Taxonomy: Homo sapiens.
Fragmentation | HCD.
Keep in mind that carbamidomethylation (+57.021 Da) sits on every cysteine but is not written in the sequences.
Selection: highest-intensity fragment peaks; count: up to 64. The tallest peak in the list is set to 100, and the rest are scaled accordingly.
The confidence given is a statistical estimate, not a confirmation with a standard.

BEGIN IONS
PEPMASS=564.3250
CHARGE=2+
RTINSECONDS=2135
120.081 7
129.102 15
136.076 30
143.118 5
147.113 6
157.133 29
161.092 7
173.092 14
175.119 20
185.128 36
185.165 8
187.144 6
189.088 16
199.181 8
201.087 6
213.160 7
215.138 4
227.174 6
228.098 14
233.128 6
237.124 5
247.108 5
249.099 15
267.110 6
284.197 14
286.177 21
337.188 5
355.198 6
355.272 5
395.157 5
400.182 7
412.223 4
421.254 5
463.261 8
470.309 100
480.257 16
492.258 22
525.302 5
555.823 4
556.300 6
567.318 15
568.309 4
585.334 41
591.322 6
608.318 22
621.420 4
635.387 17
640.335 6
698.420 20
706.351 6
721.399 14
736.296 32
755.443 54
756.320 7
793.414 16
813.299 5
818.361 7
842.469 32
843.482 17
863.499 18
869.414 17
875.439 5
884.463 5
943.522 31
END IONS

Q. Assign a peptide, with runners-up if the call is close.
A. LATSGIDPVVR
Confidence: 99%
Next best: -

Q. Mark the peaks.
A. a2 (157.133), int TS-CO (161.092), int AT (173.092), y1 (175.119), b2 (185.128), int TS (189.088), b3 (286.177), b4-H2O (355.198), b5-H2O (412.223), y9-H2O 2+ (463.261), y4 (470.309), b6-H2O (525.302), y5-NH3 (568.309), y5 (585.334), b7-H2O (640.335), y6 (698.420), y7 (755.443), y8 (842.469), y9 (943.522)

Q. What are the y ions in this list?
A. y1, y4, y5, y6, y7, y8 and y9.

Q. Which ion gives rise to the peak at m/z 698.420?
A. m/z 698.420 is identified as y6, representing the last 6 residues (IDPVVR), charge 1+.

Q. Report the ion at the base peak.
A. m/z 470.309 is assigned as y4, that is, the last 4 residues (PVVR), charge 1+.